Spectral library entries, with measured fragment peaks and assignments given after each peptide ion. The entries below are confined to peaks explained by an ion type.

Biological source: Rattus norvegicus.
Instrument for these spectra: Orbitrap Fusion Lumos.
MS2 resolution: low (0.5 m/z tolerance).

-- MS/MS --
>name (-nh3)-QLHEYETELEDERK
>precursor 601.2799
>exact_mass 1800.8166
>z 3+
# mz height Ion
129.1 18.2 y1-H2O
147.1 29.4 y1
197.1 28.5 a2
303.2 17.0 y2
362.1 64.5 b3
363.0 16.7 b3 M+1
395.3 37.5 y6++
432.2 100.0 y3
433.3 20.6 y3 M+1
491.1 93.3 b4
492.1 30.7 b4 M+1
498.3 15.8 b8-H2O++
530.2 24.8 y4-NH3
547.2 69.4 y4
654.2 83.6 b5
655.2 29.2 b5 M+1
676.2 93.7 y5
677.2 42.6 y5 M+1
783.2 73.6 b6
784.2 33.7 b6 M+1
789.2 82.4 y6 or y12++
866.2 49.5 b7-H2O
867.3 28.4 b7-H2O M+1
884.2 16.2 b7
1013.3 16.6 b8
Assignment confidence: firm, 99%

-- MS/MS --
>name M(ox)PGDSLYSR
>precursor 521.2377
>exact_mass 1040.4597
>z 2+
# mz height Ion
136.1 100.0 Y immonium
175.2 35.6 y1
217.1 17.6 a2
245.1 24.3 b2
262.1 29.0 y2
425.2 35.6 y3
447.8 39.3 y8++
512.4 19.9 p-H2O++
538.2 24.0 y4
625.2 53.4 y5
626.3 14.6 y5 M+1
740.2 21.9 y6
797.4 52.1 y7
798.3 23.7 y7 M+1
894.4 26.0 y8
895.2 15.3 y8 M+1
Assignment confidence: firm, 99%

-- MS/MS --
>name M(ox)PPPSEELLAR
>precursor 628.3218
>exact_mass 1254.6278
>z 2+
# mz height Ion
157.1 24.2 y1-H2O
175.1 45.0 y1
217.1 63.3 a2
229.1 14.7 y2-NH3
245.1 17.7 b2
246.1 17.7 y2
342.2 14.1 b3
457.7 38.6 y8++
472.3 15.6 y4
506.4 90.1 y9++
555.0 12.9 y10++
601.3 18.3 y5
730.4 13.3 y6
817.4 33.6 y7
914.5 79.8 y8
915.5 40.6 y8 M+1
1011.5 100.0 y9
1012.6 44.3 y9 M+1
Assignment confidence: firm, 99%